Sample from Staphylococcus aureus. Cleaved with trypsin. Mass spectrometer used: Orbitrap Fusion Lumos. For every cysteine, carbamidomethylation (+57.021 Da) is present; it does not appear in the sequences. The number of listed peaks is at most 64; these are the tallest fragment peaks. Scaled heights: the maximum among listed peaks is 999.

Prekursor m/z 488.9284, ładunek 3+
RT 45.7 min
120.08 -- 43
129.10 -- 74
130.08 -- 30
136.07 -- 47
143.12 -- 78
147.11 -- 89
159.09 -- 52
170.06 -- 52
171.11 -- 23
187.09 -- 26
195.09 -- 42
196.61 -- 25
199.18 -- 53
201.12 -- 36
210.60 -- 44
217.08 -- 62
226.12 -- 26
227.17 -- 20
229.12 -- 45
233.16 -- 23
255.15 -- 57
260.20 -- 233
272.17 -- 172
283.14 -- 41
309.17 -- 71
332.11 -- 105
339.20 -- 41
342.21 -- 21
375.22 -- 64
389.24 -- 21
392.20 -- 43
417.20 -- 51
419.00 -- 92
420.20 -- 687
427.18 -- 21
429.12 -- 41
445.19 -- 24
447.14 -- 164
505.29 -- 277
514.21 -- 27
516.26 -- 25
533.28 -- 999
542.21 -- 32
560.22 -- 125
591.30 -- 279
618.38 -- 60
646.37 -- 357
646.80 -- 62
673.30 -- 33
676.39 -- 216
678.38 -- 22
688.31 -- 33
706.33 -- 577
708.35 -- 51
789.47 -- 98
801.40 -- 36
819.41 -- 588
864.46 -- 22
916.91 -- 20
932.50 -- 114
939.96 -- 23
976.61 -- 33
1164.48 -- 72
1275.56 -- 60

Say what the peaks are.
129.10  y1-18
130.08  y1-17
147.11  y1
195.09  b2
199.18  internal-IL-28
201.12  internal-ID-28
210.60  b4^2
217.08  internal-DT
226.12  internal-PQ
227.17  internal-IL
229.12  internal-ID
260.20  y2
283.14  internal-GPQ
332.11  internal-DTD
339.20  internal-PQI
342.21  internal-LID
375.22  y3
392.20  a4
420.20  b4
445.19  internal-IDTD
447.14  internal-DTDD
505.29  a5
533.28  b5
591.30  y5
618.38  a6
646.37  b6
688.31  y6-18
706.33  y6
801.40  y7-18
819.41  y7
932.50  y8

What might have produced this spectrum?
HGPQILIDTDDLK
Posterior probability: 99%

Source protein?
Uncharacterized protein SAV1875 (SAV1875, P0A0K0), residues 106 to 118.